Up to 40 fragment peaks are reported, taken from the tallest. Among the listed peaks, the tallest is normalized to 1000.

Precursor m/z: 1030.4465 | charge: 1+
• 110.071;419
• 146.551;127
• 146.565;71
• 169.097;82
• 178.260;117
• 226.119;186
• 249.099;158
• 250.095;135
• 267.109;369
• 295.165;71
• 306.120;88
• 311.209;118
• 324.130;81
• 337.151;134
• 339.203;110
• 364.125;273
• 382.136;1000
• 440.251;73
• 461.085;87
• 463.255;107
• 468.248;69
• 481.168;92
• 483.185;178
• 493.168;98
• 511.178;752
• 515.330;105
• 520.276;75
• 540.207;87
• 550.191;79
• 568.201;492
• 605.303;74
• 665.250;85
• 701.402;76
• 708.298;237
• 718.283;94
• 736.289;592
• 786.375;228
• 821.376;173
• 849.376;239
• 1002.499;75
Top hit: DEHEGPALY
Assignment confidence: 0.99
PTMs: none | Elemental formula: C45H63N11O17 | Calculated mass: 1029.4403 Da | Explained intensity: 79% | Bonds covered: 7 of 8 | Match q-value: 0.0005 | Precursor neutral mass: 1029.439 Da
Matched peaks:
y2 295.165
y4 463.255
y5 520.276
y7 786.375
b3 382.136
b4 511.178
b5 568.201
b6 665.250
b7 736.289
b8 849.376
b4-H2O 493.168
b5-H2O 550.191
b7-H2O 718.283
a4 483.185
a5 540.207
a7 708.298
a8 821.376
internal PA 169.097
internal GPA 226.119
internal EH-H2O 249.099
internal EH 267.109
internal HEG-H2O 306.120
internal HEG 324.130
internal GPAL 339.203
imm(H) 110.071

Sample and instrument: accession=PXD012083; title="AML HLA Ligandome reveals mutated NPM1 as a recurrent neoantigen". The sample comes from Homo sapiens. Sample details: clinical group: acute myeloid leukemia; extract: HLA-bound peptides (immunoprecipitation). There was no protease digestion in this experiment. Peptide fragmentation: HCD.